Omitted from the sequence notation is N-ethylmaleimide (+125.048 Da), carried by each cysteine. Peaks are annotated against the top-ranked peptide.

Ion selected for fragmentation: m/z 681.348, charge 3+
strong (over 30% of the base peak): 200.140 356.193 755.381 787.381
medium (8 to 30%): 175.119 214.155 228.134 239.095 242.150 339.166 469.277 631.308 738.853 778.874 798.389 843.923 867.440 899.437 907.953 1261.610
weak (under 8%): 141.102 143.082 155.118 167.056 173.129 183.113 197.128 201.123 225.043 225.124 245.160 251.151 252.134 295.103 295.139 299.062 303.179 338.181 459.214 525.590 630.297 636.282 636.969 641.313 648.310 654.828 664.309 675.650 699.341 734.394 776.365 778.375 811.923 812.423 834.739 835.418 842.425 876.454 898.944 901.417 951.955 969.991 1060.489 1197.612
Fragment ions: y13²⁺ at 787.381 | a2 at 200.140 | b3 at 356.193 | y13-CH4SO²⁺ at 755.381 | b2 at 228.134 | y10²⁺ at 631.308 | y15-NH3²⁺ at 899.437 | y14²⁺ at 843.923 | y6 at 798.389 | y10 at 1261.610 | int IQ at 242.150 | y1 at 175.119 | y15²⁺ at 907.953 | y12²⁺ at 738.853 | y13-NH3²⁺ at 778.874 | b4 at 469.277 | int IQ-CO at 214.155 | b3-NH3 at 339.166 | y15-H2O²⁺ at 898.944 | y14-CH4SO²⁺ isotope at 812.423 | y13-H2O²⁺ at 778.375 | y14-CH4SO²⁺ at 811.923 | y10-CH4SO at 1197.612 | y6-CH4SO at 734.394 | y3 at 459.214 | int PSQPTH at 648.310 | b3-H2O at 338.181
Top candidate: NIQIPSQPTHQPIEHM(ox)R (0.99)
Chemical formula: C87H140N28O27S
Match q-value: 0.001

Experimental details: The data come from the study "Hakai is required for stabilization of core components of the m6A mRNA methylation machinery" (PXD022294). Sample: Drosophila melanogaster. Sample conditions: strain: S2R+; material: cells; genotype: control knockdown (lacZ dsRNA). Protease for the digest: trypsin. Fragment spectra were generated by HCD and measured on Q Exactive Plus.